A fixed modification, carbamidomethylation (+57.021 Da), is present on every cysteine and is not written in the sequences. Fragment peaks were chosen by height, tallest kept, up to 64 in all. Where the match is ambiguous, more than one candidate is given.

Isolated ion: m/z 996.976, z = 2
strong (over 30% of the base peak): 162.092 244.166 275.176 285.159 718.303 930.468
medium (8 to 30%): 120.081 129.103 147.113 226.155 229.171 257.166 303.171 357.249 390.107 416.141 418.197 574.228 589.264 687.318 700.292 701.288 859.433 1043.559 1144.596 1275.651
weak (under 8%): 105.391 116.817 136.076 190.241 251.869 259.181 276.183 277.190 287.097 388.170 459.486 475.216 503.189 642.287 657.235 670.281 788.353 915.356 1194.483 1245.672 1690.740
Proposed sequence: [+42.0106]-FLDGNEMTLADCNLLPK (confidence 85%)
Elemental formula: C86H137N21O29S2
Share of listed intensity explained: 79%
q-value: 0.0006
Protein match: Chloride intracellular channel protein 4 (CLIC4, Q9Y696)
Precursor neutral mass: 1991.937 Da
Residues whose order the peaks leave open: F1-L2, D11-L14
Identified fragments:
- y1, 147.113
- y2, 244.166
- y3, 357.249
- y7, 859.433
- y8, 930.468
- y9, 1043.559
- y10, 1144.596
- y11, 1275.651
- b2, 303.171
- b3, 418.197
- b4, 475.216
- b5, 589.264
- b6, 718.303
- y1-H2O, 129.103
- y2-H2O, 226.155
- b2-H2O, 285.159
- b6-H2O, 700.292
- a1, 162.092
- a2, 275.176
- internal-DGN, 287.097
- internal-DCN, 390.107
- internal-DGNE, 416.141
- internal-DCNL, 503.189
- immonium F, 120.081

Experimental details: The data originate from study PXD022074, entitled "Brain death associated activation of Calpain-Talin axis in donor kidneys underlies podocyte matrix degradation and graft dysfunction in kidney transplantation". The sample was sourced from Homo sapiens. Sample details: run type: fraction series; material: kidney cortex biopsy, pooled; fraction: gel slice 18. Enzyme used for proteolysis: trypsin. MS used: Q Exactive HF.